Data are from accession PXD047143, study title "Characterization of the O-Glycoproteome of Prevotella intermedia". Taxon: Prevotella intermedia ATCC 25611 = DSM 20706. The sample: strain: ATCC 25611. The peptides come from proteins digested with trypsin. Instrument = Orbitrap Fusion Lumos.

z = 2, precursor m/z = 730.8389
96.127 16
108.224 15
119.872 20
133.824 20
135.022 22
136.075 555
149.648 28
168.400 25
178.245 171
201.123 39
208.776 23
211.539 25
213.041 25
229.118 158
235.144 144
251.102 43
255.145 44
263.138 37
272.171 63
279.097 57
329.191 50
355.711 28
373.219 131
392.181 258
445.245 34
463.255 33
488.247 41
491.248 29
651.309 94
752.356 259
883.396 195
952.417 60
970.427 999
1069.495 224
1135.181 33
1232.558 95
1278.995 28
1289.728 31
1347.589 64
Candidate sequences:
* LDYVSMTYDTPR (0.99)
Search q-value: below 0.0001 | Order taken from the database: P11-R12
Ions assigned: 272.171 [y2]; 373.219 [y3]; 488.247 [y4]; 651.309 [y5]; 752.356 [y6]; 883.396 [y7]; 970.427 [y8]; 1069.495 [y9]; 1232.558 [y10]; 1347.589 [y11]; 229.118 [b2]; 392.181 [b3]; 491.248 [b4]; 255.145 [y2-NH3]; 952.417 [y8-H2O]; 201.123 [a2]; 463.255 [a4]; 235.144 [int. YV-CO]; 251.102 [int. DY-CO]; 263.138 [int. YV]; 279.097 [int. DY]; 136.075 [Imm-Y]